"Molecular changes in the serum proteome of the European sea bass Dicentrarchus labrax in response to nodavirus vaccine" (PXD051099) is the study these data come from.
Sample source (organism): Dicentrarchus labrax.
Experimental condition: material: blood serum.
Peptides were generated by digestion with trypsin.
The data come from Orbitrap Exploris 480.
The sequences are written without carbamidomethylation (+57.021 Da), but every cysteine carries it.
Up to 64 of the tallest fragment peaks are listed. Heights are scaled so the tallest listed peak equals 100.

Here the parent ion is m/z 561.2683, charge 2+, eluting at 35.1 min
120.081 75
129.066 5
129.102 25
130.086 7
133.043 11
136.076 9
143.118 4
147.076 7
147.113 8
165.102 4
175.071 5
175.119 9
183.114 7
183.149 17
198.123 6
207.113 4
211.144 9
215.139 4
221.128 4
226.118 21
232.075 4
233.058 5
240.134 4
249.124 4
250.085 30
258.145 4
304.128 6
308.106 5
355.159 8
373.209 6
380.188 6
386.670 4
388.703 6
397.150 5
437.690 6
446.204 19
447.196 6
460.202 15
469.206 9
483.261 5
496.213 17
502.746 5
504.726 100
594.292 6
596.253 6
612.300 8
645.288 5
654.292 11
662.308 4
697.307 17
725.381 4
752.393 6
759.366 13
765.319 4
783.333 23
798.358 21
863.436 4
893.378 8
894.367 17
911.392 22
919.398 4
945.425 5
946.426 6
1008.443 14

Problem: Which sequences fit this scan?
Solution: LPQEKEFCA (confidence 99%)

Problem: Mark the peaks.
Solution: 120.081 immonium F, 133.043 immonium C(cam), 183.149 a(2), 198.123 int. PQ-CO, 211.144 b(2), 226.118 int. PQ, 232.075 y(2)-H2O, 240.134 int. EK-H2O, 250.085 y(2), 258.145 int. EK, 308.106 int. FC, 355.159 int. PQE, 397.150 y(3), 447.196 y(7)-H2O++, 496.213 y(8)-NH3++, 504.726 y(8)++, 612.300 int. PQEKE, 654.292 y(5), 725.381 b(6), 759.366 int. PQEKEF, 765.319 y(6)-H2O, 783.333 y(6), 893.378 y(7)-H2O, 894.367 y(7)-NH3, 911.392 y(7), 1008.443 y(8)